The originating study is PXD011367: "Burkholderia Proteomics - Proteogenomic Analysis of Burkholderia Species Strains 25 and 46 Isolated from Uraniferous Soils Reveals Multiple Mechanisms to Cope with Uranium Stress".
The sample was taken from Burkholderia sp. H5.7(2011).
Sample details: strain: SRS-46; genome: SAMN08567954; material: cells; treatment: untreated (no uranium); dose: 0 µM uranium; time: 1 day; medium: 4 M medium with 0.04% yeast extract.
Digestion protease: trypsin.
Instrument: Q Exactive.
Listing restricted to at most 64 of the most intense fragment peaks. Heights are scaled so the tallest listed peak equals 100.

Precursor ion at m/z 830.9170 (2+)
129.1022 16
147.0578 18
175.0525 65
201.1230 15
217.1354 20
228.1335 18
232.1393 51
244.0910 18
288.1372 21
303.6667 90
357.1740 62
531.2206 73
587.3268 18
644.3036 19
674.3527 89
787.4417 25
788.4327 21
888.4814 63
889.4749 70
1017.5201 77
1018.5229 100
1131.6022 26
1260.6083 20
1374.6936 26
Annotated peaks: 674.3527 y6, 1017.5201 y9, 531.2206 b4, 175.0525 b1, 888.4814 y8, 357.1740 LNE internal, 232.1393 y2, 787.4417 y7, 288.1372 b2, 644.3036 b5, 244.0910 NE internal, 587.3268 y5, 228.1335 LN internal, 147.0578 a1, 201.1230 LS internal
Peptide matches:
1. [+43.0058]-MLNELETLSQNIGR (90%)
Elemental formula: C68H117N21O25S | Calculated mass: 1659.8250 Da | Mass error: -3.4 ppm | Intensity explained: 62% | Backbone bonds with an ion: 9 of 13 | Order not shown by the fragments: N3-E4, Q10-I12, G13-R14